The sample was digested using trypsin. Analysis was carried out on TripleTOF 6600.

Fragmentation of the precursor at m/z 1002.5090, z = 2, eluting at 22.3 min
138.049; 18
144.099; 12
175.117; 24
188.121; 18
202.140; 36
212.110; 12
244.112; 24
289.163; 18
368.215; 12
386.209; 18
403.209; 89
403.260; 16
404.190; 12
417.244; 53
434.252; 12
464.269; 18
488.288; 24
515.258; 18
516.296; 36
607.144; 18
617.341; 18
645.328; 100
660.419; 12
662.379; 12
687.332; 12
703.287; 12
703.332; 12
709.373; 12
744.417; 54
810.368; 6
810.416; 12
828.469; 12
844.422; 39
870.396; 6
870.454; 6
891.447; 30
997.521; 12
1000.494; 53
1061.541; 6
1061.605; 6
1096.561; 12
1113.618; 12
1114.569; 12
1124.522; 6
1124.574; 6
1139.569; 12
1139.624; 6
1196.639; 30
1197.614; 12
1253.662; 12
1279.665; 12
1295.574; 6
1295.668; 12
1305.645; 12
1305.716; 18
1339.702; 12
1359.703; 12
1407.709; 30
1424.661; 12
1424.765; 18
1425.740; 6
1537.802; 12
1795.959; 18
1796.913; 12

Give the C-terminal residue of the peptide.
Arginine, i.e. R.

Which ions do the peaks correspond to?
175.117: y1 +R, 417.244: y3 +LE, 844.422: y7, 1000.494: y9 +GV, 1113.618: y10 +L, 1359.703: y12 +VM[+15.9949], 202.140: b1 +[+144.1021]-G, 289.163: b2 +S, 403.209: b3 +N, 516.296: b4 +I, 645.328: b5 +E, 744.417: b6 +V, 891.447: b7 +M[+15.9949], 1061.541: b9 +LG, 515.258: y4-NH3, 1096.561: y10-NH3, 1196.639: y11-CH4SO, 1424.765: y13-CH4SO, 617.341: a5

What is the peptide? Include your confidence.
  [+144.1021]-GSNIEVM[+15.9949]LGVPNTDLER: 99%

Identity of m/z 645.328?
Identity of m/z 645.328: b5 - the first 5 residues (GSNIE), charge 1+.

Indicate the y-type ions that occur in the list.
y1, y3, y7, y9, y10 and y12.